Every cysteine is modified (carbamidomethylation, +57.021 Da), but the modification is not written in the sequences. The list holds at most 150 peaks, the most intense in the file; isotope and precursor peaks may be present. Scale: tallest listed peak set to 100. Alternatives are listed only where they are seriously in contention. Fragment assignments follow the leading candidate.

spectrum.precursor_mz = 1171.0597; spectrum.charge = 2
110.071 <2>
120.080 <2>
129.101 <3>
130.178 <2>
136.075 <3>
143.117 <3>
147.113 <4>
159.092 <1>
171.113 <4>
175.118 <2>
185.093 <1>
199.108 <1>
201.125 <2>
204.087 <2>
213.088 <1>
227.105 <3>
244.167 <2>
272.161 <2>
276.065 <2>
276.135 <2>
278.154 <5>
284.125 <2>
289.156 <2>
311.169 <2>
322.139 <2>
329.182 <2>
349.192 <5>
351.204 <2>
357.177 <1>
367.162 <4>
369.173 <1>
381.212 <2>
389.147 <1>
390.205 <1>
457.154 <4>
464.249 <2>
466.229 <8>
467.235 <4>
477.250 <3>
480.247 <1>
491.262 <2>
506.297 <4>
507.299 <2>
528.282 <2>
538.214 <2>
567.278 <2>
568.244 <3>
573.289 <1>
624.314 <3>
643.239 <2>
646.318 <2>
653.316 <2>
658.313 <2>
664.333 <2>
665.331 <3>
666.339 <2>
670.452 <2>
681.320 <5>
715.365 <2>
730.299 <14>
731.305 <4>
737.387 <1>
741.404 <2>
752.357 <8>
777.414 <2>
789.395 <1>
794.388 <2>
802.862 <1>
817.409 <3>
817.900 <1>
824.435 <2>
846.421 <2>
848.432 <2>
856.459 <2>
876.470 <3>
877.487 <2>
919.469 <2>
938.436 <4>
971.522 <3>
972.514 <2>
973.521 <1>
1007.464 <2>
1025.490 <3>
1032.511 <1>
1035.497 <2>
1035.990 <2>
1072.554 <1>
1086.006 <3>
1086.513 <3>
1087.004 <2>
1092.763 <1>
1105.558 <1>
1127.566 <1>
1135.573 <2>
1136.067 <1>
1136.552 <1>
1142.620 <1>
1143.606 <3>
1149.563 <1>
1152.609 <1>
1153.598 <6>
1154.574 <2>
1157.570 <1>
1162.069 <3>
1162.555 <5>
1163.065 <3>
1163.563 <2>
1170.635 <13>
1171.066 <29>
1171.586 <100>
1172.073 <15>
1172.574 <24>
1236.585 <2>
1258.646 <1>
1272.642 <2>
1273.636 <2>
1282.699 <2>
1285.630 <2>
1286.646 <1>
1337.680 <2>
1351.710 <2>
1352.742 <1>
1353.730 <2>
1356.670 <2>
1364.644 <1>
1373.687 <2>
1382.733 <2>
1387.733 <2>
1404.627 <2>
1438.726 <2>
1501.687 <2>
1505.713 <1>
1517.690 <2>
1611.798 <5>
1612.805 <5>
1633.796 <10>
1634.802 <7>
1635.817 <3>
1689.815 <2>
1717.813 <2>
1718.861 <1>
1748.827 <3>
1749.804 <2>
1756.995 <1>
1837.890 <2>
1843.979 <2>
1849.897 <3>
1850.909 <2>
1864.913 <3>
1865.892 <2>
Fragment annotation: 147.113: y1 +K | 278.154: y2 +M | 349.192: y3 +A | 477.250: y4 +Q | 624.314: y5 +F | 824.435: y7 +SL | 1351.710: y12 | 1611.798: y14 +PY | 1748.827: y15 +D(na) | 1849.897: y16 +T | 1035.497: y18++ +GY | 1086.006: y19++ +T | 171.113: b2 +AV | 272.161: b3 +T | 329.182: b4 +G | 730.299: b7 +YTD(na) | 1404.627: b13 | 1517.690: b14 +I | 1717.813: b16 +SL | 129.101: y1-H2O | 311.169: b4-H2O | 143.117: a2 | 244.167: a3 | 1689.815: a16 | 1162.069: prec-H2O++ | 1162.555: prec-NH3++ | 1171.066: prec++ | 322.139: int. TGY | 120.080: imm. F | 136.075: imm. Y | 731.305: b7 isotope | 1035.990: y18++ isotope | 1086.513: y19++ isotope | 1163.065: prec-NH3++ isotope | 1163.563: prec-NH3++ 2nd isotope | 1612.805: y14 isotope | 1850.909: y16 isotope
Peptide candidates:
1. AVTGYTDPYTGQQISLFQAMK + a sodium ion in place of a proton (+21.982 Da) (site open), 90%
Source protein: Epiplakin 1 (EPPK1, A0A3Q1LMV9)
Species: Bos taurus

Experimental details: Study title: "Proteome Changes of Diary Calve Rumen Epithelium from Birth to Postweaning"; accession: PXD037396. Sample source (organism): Bos taurus. Sample conditions: strain: Holstein; material: rumen epithelium. The protease here was trypsin. The instrument in this experiment was Q Exactive HF; ions were fragmented by HCD.